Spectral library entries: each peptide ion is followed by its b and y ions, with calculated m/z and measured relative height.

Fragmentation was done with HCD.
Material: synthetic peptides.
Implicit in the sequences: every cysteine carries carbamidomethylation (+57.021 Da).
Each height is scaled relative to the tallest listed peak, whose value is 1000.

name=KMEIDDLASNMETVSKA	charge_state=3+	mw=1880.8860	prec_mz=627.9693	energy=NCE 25
idx | m/z | abundance | Ion
1 | 218.1499 | 277 | y2
2 | 305.1819 | 457 | y3
3 | 366.6653 | 96 | b6(2+)
4 | 383.1942 | 140 | y7(2+)
5 | 389.1853 | 61 | b3
6 | 404.2504 | 287 | y4
7 | 423.2073 | 156 | b7(2+)
8 | 440.2157 | 142 | y8(2+)
9 | 458.7259 | 312 | b8(2+)
10 | 483.7317 | 198 | y9(2+)
11 | 505.2980 | 711 | y5
12 | 559.2634 | 82 | b10(2+)
13 | 617.2963 | 113 | b5
14 | 624.7836 | 210 | b11(2+)
15 | 634.3406 | 879 | y6
16 | 689.3049 | 85 | b12(2+)
17 | 732.3232 | 994 | b6
18 | 739.8287 | 90 | b13(2+)
19 | 747.3613 | 51 | y14(2+)
20 | 765.3811 | 490 | y7
21 | 789.3629 | 47 | b14(2+)
22 | 845.4073 | 1000 | b7
23 | 879.4241 | 314 | y8
24 | 916.4445 | 628 | b8
25 | 966.4561 | 450 | y9
26 | 1003.4765 | 162 | b9
27 | 1037.4932 | 144 | y10
28 | 1117.5194 | 272 | b10

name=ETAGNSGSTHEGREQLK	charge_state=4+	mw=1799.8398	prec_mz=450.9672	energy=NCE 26
idx | m/z | abundance | Ion
1 | 147.1128 | 57 | y1
2 | 231.0975 | 78 | b2
3 | 260.1969 | 11 | y2
4 | 332.8456 | 23 | y8(3+)
5 | 365.7140 | 119 | y6(2+)
6 | 366.5281 | 36 | y9(3+)
7 | 395.5388 | 66 | y10(3+)
8 | 414.5460 | 237 | y11(3+)
9 | 430.2352 | 65 | y7(2+)
10 | 443.5566 | 759 | y12(3+)
11 | 481.5709 | 344 | y13(3+)
12 | 498.7647 | 189 | y8(2+)
13 | 500.5781 | 646 | y14(3+)
14 | 517.2980 | 13 | y4
15 | 524.2571 | 399 | y15(3+)
16 | 549.2885 | 211 | y9(2+)
17 | 557.9397 | 19 | y16(3+)
18 | 592.8046 | 359 | y10(2+)
19 | 621.3153 | 869 | y11(2+)
20 | 664.8313 | 1000 | y12(2+)
21 | 721.8528 | 208 | y13(2+)
22 | 730.4206 | 35 | y6
23 | 750.3635 | 320 | y14(2+)
24 | 785.8820 | 13 | y15(2+)
25 | 859.4632 | 18 | y7

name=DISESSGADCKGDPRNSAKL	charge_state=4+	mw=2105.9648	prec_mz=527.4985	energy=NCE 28
idx | m/z | abundance | Ion
1 | 132.1019 | 45 | y1
2 | 229.1183 | 119 | b2
3 | 260.1969 | 13 | y2
4 | 316.1503 | 23 | b3
5 | 393.2350 | 1000 | y7(2+)
6 | 479.2592 | 5 | y9(2+)
7 | 525.9230 | 13 | y15(3+)
8 | 543.3067 | 5 | y10(2+)
9 | 554.9337 | 60 | y16(3+)
10 | 597.9479 | 35 | y17(3+)
11 | 623.3221 | 23 | y11(2+)
12 | 626.9586 | 365 | y18(3+)
13 | 661.7619 | 9 | b13(2+)
14 | 680.8355 | 14 | y12(2+)
15 | 716.3541 | 13 | y13(2+)
16 | 744.8648 | 35 | y14(2+)
17 | 785.4628 | 36 | y7
18 | 788.3808 | 31 | y15(2+)
19 | 831.8969 | 128 | y16(2+)

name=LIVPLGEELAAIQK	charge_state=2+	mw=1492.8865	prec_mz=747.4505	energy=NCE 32
idx | m/z | abundance | Ion
1 | 147.1128 | 48 | y1
2 | 227.1754 | 1000 | b2
3 | 275.1714 | 71 | y2
4 | 326.2438 | 77 | b3
5 | 388.2554 | 53 | y3
6 | 423.2966 | 15 | b4
7 | 459.2926 | 108 | y4
8 | 530.3297 | 113 | y5
9 | 536.3058 | 13 | y10(2+)
10 | 584.8323 | 679 | y11(2+)
11 | 634.3665 | 118 | y12(2+)
12 | 643.4138 | 80 | y6
13 | 772.4564 | 96 | y7
14 | 901.4989 | 46 | y8
15 | 958.5204 | 420 | y9
16 | 1071.6045 | 164 | y10
17 | 1168.6572 | 637 | y11
18 | 1267.7256 | 65 | y12

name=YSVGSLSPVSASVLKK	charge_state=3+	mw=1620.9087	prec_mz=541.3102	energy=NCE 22
idx | m/z | abundance | Ion
1 | 147.1128 | 10 | y1
2 | 251.1026 | 326 | b2
3 | 275.2078 | 5 | y2
4 | 287.6998 | 1 | y5(2+)
5 | 323.2183 | 3 | y6(2+)
6 | 350.1711 | 21 | b3
7 | 366.7343 | 14 | y7(2+)
8 | 388.2918 | 4 | y3
9 | 407.1925 | 18 | b4
10 | 464.7949 | 80 | y9(2+)
11 | 487.3603 | 3 | y4
12 | 494.2245 | 6 | b5
13 | 508.3109 | 69 | y10(2+)
14 | 564.8530 | 71 | y11(2+)
15 | 574.3923 | 13 | y5
16 | 607.3086 | 6 | b6
17 | 608.3690 | 129 | y12(2+)
18 | 636.8797 | 929 | y13(2+)
19 | 645.4294 | 12 | y6
20 | 686.4139 | 1000 | y14(2+)
21 | 694.3406 | 10 | b7
22 | 729.9299 | 409 | y15(2+)
23 | 732.4614 | 50 | y7
24 | 791.3934 | 3 | b8
25 | 831.5298 | 7 | y8
26 | 890.4618 | 3 | b9
27 | 928.5826 | 56 | y9
28 | 1015.6146 | 17 | y10
29 | 1128.6987 | 1 | y11
30 | 1272.7522 | 2 | y13

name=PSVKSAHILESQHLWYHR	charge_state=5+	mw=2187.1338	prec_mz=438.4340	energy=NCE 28
idx | m/z | abundance | Ion
1 | 156.5926 | 87 | y2(2+)
2 | 175.1190 | 454 | y1
3 | 185.0921 | 231 | b2
4 | 238.1242 | 43 | y3(2+)
5 | 304.4927 | 171 | y6(3+)
6 | 312.1779 | 497 | y2
7 | 331.1639 | 68 | y4(2+)
8 | 354.1954 | 475 | b7(2+)
9 | 354.8696 | 44 | b10(3+)
10 | 376.1895 | 102 | y8(3+)
11 | 383.8803 | 54 | b11(3+)
12 | 387.7059 | 206 | y5(2+)
13 | 410.7374 | 423 | b8(2+)
14 | 456.2354 | 644 | y6(2+)
15 | 456.8984 | 77 | y10(3+)
16 | 467.2794 | 146 | b9(2+)
17 | 472.2528 | 193 | b13(3+)
18 | 475.2412 | 635 | y3
19 | 509.9474 | 101 | b14(3+)
20 | 531.8007 | 231 | b10(2+)
21 | 540.2794 | 172 | y12(3+)
22 | 563.7807 | 416 | y8(2+)
23 | 575.3168 | 113 | b11(2+)
24 | 592.9691 | 246 | y14(3+)
25 | 628.3020 | 581 | y9(2+)
26 | 635.6675 | 478 | y15(3+)
27 | 639.3461 | 105 | b12(2+)
28 | 661.3205 | 1000 | y4
29 | 684.8440 | 700 | y10(2+)
30 | 707.3835 | 225 | b7
31 | 741.3860 | 205 | y11(2+)
32 | 774.4045 | 323 | y5
33 | 888.9501 | 57 | y14(2+)
34 | 911.4635 | 94 | y6